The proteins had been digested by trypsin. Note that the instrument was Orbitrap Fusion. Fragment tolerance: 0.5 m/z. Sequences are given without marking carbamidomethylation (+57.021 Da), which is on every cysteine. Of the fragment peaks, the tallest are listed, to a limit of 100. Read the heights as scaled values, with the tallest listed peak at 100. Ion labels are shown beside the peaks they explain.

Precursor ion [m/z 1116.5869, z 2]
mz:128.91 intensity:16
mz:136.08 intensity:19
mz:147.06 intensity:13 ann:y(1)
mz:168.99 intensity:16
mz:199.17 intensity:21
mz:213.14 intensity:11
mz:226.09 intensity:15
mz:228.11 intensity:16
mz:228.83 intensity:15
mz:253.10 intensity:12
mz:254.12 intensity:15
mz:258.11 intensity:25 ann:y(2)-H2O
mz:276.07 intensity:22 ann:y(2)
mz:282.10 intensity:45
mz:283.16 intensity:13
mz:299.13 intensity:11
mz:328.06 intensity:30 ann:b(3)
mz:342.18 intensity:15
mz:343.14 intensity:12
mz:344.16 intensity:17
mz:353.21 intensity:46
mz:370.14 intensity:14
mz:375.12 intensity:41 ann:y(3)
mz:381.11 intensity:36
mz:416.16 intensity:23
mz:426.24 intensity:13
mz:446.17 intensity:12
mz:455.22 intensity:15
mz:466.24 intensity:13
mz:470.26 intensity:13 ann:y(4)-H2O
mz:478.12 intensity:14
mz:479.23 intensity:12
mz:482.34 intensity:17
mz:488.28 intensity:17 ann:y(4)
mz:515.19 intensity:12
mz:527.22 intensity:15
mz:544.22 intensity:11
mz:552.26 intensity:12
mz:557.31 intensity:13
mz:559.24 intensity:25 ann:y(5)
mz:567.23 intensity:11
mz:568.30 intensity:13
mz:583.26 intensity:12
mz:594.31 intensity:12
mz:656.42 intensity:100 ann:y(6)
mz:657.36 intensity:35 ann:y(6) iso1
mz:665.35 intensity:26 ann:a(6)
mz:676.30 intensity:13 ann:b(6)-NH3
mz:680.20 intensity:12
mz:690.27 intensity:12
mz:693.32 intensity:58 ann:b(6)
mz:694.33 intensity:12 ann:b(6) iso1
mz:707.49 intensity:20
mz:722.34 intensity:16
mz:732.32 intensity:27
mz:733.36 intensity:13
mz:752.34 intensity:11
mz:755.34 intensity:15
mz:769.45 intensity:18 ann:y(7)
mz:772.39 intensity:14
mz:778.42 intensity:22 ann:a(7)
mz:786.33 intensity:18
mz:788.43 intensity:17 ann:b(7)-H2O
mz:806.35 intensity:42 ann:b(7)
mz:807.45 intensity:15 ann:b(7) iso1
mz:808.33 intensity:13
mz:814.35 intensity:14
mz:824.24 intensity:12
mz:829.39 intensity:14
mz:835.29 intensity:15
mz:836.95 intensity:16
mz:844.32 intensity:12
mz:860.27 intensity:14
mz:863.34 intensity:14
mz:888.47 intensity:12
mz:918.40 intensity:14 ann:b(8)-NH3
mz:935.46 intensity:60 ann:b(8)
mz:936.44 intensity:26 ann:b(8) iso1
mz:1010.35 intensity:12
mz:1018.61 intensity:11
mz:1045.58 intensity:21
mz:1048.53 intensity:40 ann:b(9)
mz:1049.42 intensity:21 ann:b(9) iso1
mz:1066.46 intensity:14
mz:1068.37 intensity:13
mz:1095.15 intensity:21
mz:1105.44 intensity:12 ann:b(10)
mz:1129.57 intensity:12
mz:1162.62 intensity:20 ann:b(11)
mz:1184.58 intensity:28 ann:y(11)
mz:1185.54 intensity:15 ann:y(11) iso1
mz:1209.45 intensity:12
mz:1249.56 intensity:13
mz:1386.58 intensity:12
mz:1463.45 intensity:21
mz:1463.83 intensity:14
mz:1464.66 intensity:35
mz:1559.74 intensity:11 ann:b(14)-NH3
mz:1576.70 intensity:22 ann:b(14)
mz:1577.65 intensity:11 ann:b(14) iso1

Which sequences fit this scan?
VNNLDHLEIGGWDIPALVEK (99%)

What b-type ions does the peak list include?
b3, b6, b7, b8, b9, b10, b11 and b14.